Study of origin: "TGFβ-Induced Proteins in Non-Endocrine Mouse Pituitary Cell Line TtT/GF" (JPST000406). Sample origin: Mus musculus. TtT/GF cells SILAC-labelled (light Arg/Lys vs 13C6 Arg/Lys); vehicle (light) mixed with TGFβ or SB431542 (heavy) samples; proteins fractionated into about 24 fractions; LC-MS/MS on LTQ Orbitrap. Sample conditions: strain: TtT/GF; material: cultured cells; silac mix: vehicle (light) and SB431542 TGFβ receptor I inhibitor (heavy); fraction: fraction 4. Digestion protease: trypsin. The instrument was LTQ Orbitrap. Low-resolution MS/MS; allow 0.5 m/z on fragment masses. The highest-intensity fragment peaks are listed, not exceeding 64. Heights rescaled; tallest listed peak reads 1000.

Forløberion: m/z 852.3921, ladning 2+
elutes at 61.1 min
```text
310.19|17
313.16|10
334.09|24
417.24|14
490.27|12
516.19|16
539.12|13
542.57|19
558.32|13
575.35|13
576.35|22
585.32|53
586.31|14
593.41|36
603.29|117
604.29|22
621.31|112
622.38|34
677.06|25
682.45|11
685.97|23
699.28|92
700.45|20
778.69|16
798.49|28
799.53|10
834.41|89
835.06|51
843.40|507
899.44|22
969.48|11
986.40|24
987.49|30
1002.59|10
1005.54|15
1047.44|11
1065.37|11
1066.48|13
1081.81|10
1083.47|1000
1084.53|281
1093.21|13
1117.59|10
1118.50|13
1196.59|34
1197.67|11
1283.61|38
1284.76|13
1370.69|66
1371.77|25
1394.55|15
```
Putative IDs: {"FWSSLPSTVC[+57.0215]NDER[+6.0201]": "secure, 99%"}
Modifications: carbamidomethylation on C10 and a heavy SILAC label on R14
Calculated monoisotopic mass: 1702.7716 Da
Share of listed intensity explained: 83%
Bond coverage: 9 of 13
From protein: Glypican-4 (Gpc4, P51655)
Observed mass: 1702.770 Da
Residues whose order the peaks leave open: F1-W2, C10-D12, E13-R14
Fragment assignments: 310.19 -> y2 | 699.28 -> y5 | 798.49 -> y6 | 899.44 -> y7 | 986.40 -> y8 | 1083.47 -> y9 | 1196.59 -> y10 | 1283.61 -> y11 | 1370.69 -> y12 | 685.97 -> y12 2+ | 334.09 -> b2 | 621.31 -> b5 | 1005.54 -> b9 | 677.06 -> y12-H2O 2+ | 603.29 -> b5-H2O | 987.49 -> b9-H2O | 593.41 -> a5 | 843.40 -> precursor-H2O 2+ | 622.38 -> b5 isotope | 799.53 -> y6 isotope | 1084.53 -> y9 isotope | 1197.67 -> y10 isotope | 1284.76 -> y11 isotope | 1371.77 -> y12 isotope